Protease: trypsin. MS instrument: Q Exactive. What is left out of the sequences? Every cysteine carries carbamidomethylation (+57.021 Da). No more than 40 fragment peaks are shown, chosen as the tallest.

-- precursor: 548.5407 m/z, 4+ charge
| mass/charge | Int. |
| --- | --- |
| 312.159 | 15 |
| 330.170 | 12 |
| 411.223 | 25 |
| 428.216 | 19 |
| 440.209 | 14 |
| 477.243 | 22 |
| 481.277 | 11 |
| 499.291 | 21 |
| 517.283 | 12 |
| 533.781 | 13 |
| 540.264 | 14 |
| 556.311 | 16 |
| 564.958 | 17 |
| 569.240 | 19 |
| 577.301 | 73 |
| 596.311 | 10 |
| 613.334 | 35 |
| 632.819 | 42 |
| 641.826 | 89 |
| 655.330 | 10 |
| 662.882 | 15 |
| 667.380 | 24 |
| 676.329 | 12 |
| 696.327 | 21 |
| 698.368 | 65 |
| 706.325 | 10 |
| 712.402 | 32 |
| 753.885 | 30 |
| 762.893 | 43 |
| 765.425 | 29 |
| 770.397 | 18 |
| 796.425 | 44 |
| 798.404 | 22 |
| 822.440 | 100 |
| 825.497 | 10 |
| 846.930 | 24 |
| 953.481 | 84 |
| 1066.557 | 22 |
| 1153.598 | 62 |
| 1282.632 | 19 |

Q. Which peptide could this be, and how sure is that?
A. VKPSSPAELESLMGPKEYTK
Confidence: high

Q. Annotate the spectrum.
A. 411.223 is y3, 428.216 is y11^3+, 477.243 is y8^2+, 481.277 is b5-H2O, 499.291 is b5, 533.781 is y9^2+, 540.264 is y4, 564.958 is y15^3+, 577.301 is y10^2+, 632.819 is y11-H2O^2+, 641.826 is y11^2+, 655.330 is y18^3+, 667.380 is b7, 698.368 is y12^2+, 753.885 is b15-NH3^2+, 762.893 is y13^2+, 765.425 is y6, 796.425 is b8, 798.404 is y14^2+, 822.440 is y7, 846.930 is y15^2+, 953.481 is y8, 1066.557 is y9, 1153.598 is y10, 1282.632 is y11

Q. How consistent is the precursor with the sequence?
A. Against the calculated m/z of 548.5383, the error is +4.3 ppm.

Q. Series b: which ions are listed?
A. b5, b7 and b8.

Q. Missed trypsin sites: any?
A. 1 missed: after K16.

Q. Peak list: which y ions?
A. y3, y4, y6, y7, y8, y9, y10, y11, y12, y13, y14, y15 and y18.